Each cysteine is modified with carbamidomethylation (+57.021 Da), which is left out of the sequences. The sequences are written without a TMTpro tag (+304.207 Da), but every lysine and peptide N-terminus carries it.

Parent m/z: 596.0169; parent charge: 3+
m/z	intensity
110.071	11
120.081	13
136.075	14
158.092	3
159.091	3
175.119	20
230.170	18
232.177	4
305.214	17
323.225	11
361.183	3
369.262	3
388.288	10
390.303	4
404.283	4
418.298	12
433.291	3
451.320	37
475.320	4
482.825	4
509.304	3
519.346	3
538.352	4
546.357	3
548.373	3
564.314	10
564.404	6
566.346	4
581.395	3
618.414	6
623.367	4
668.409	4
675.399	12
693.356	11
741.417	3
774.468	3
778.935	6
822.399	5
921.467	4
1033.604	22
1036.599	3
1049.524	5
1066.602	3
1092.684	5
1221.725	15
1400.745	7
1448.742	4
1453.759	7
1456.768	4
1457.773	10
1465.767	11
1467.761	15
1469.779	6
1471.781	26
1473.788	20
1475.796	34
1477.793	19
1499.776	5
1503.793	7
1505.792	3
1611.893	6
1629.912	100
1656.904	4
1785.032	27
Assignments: 175.119 -> y1, 564.314 -> y4, 693.356 -> y5, 822.399 -> y6, 921.467 -> y7, 1049.524 -> y8, 369.262 -> b1++, 433.291 -> b2++, 482.825 -> b3++, 668.409 -> b6++, 158.092 -> y1-NH3, 120.081 -> Imm-F, 305.214 -> intact tag
Match: KQVEELFER
ID confidence: highly likely, 90%
Modified residues: only the fixed ones; Molecular formula: C68[13C]14H134N16[15N]4O23; Precursor error: +0.4 ppm; Intensity explained: 16%; Cleavages seen: 7 of 8; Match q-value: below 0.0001; Species: Mus musculus; Order not fixed by the main ion series: F7-E8

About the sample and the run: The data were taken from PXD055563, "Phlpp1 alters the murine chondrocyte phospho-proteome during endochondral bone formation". The sample was prepared from Mus musculus. Sample details: material: chondrocytes; extract: total protein (unenriched); fraction: 05. Digest: trypsin. These spectra were measured on Orbitrap Fusion Lumos.